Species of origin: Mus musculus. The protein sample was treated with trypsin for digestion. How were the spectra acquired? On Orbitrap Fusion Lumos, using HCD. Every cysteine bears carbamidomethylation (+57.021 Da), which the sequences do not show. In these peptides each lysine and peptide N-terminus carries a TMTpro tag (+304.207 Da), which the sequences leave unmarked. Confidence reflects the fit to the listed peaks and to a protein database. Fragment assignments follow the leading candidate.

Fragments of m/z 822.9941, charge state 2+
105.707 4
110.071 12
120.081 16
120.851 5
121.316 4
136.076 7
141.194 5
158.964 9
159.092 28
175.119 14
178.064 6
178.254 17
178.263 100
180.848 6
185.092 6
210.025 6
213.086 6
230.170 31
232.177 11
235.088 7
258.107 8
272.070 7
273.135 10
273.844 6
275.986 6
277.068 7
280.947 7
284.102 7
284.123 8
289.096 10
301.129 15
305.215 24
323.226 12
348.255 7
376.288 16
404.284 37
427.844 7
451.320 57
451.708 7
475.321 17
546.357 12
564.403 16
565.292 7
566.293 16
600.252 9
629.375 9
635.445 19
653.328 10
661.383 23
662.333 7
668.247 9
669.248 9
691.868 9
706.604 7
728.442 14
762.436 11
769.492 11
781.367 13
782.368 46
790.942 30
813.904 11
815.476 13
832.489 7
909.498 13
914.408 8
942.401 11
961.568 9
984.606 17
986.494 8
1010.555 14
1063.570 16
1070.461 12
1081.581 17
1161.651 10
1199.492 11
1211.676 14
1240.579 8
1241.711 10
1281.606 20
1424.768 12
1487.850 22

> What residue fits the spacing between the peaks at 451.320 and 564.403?
Gap of 113.083 observed, consistent with residue mass 113.084 for leucine or isoleucine (L/I).

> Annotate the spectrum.
120.081 (F immonium), 258.107 (internal AAD), 305.215 (whole tag), 376.288 (a1), 404.284 (b1), 451.320 (y1), 475.321 (b2), 546.357 (b3), 564.403 (y2), 635.445 (y3), 661.383 (b4), 762.436 (b5), 909.498 (b6), 984.606 (y6), 1010.555 (b7), 1063.570 (b8-H2O), 1081.581 (b8), 1241.711 (y9)

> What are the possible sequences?
VAADTFTALK 99%

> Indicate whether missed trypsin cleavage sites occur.
No site was missed.

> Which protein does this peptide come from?
Ras GTPase-activating-like protein IQGAP1 (Iqgap1, Q9JKF1), residues 232 to 241 (not unique: other genes encoding it, 1).

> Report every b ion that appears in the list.
b1, b2, b3, b4, b5, b6, b7 and b8.

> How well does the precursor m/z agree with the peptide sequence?
The m/z calculates to 822.9945, so the error is -0.4 ppm.